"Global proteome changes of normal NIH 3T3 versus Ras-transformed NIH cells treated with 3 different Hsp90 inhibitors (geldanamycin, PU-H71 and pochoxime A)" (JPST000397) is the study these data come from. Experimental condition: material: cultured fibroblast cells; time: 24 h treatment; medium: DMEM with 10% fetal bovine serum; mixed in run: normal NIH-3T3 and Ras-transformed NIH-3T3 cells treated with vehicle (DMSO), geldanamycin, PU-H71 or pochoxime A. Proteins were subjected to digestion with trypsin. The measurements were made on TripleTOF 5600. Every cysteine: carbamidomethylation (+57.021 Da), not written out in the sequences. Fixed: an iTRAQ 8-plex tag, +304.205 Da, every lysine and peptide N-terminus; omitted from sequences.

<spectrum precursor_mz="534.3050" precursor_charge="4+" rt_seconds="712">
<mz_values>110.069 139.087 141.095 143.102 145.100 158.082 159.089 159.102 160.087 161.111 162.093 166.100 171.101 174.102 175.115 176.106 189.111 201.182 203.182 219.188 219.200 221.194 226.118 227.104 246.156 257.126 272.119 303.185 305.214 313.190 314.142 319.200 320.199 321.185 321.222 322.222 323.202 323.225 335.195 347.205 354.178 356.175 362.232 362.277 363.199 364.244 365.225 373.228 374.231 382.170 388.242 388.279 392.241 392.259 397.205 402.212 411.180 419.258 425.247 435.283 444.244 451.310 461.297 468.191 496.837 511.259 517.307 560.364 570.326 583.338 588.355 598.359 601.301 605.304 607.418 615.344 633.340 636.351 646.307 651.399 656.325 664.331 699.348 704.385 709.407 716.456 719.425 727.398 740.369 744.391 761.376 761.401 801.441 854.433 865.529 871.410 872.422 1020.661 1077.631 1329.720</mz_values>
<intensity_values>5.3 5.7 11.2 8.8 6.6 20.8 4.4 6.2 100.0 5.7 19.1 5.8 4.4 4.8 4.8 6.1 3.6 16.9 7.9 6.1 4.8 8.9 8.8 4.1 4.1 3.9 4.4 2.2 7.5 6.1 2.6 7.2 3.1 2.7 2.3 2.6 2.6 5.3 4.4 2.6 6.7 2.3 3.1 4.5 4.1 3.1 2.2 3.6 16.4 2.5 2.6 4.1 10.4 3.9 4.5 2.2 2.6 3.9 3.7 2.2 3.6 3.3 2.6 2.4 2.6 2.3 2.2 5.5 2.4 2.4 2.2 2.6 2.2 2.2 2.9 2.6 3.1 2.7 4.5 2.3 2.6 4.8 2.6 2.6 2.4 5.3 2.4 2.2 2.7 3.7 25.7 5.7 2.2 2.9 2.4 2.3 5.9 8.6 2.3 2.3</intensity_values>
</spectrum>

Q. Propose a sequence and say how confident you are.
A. SPVKPQQPESTTAR
Estimated probability: 0.99
Next best: none

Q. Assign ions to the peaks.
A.
174.102  y3 2+
175.115  y1
246.156  y2
347.205  y3
364.244  a1
392.241  b1
461.297  a2
560.364  a3
588.355  b3
646.307  y6-H2O
664.331  y6
761.376  y7
871.410  y8-H2O
872.422  y8-NH3
1020.661  b4